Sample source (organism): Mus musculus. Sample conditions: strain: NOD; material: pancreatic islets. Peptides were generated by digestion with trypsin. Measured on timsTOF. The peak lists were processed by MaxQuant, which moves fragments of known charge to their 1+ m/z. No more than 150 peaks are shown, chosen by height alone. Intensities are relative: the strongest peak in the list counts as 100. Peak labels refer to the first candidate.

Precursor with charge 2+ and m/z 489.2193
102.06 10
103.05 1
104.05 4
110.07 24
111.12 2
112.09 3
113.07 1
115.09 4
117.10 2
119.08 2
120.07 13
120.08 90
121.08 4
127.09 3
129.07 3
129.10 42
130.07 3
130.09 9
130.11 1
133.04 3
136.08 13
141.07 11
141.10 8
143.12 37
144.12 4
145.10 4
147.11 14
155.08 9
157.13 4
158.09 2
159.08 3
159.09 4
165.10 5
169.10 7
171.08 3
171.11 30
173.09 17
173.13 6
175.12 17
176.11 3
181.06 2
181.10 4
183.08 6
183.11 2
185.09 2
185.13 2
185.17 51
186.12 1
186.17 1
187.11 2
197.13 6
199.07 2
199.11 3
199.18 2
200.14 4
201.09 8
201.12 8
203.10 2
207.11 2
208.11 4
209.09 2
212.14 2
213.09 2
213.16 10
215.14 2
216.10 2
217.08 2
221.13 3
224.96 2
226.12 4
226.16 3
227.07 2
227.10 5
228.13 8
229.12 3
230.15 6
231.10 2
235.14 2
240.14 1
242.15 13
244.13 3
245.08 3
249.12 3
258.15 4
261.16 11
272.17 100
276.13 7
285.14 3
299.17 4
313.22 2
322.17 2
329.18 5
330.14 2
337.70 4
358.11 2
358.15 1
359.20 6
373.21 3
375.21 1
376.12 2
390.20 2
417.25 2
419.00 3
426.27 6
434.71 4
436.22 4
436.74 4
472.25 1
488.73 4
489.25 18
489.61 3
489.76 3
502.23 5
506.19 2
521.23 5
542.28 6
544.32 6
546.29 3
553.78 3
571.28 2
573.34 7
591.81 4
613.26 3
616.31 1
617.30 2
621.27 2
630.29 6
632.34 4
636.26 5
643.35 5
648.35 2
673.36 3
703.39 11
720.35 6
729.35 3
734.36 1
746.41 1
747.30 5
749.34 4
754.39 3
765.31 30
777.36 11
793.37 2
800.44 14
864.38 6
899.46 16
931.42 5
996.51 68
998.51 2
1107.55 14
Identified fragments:
m/z 272.17: y2+
m/z 120.08: F immonium
m/z 175.12: y1+
m/z 173.09: a2+
m/z 102.06: a1+
m/z 201.09: b2+
m/z 630.29: y5+
m/z 183.08: b2-H2O+
m/z 502.23: y4+
m/z 121.08: F immonium isotope
m/z 613.26: y5-NH3+
m/z 112.09: R-NH3 immonium
m/z 330.14: b3-H2O+
m/z 506.19: internal-FQDD
m/z 158.09: y1-NH3+
Assignment: EAFQDDPR (0.98)
Formula: C41H60N12O16
Calculated monoisotopic mass: 976.4250 Da
Cleavages seen: 5 of 7
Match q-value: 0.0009
Source protein: Cullin-5 (Cul5, Q9D5V5)
Protein's organism: Mus musculus
Precursor neutral mass: 976.424 Da
Stretches of unproven order: E1-A2